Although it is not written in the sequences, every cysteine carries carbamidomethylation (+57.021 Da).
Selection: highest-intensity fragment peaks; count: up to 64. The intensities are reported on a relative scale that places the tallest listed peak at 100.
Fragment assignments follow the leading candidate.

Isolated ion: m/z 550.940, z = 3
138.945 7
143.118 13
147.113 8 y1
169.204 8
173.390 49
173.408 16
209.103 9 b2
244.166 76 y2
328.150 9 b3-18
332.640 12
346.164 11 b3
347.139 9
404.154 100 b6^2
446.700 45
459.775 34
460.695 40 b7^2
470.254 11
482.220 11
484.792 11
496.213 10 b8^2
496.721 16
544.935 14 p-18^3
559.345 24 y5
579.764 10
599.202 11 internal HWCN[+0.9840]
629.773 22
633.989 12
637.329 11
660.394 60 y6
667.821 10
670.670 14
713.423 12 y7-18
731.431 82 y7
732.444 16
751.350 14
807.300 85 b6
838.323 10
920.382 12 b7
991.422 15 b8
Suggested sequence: AHHWCN[+0.9840]IATTTIPK [near certain, 98%]
PTMs: deamidation on N6
Chemical formula: C73H111N21O21S
Bonds covered: 8 of 13
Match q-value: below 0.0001
Protein: Uncharacterized protein (FEAC_24340, A0A0D8FRA0)
Precursor neutral mass: 1649.798 Da
Order taken from the database: A1-H2, W4-N6, T10-I12

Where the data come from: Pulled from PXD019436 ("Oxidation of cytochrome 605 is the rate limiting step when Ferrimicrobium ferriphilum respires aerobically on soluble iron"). The biological source of the sample is Ferrimicrobium acidiphilum DSM 19497. Recorded for this sample: run type: fraction series; strain: DSM 19497; material: cells; fraction: basic reverse phase fraction 10. enzyme=trypsin. Spectra from Orbitrap Fusion, fragmentation method HCD.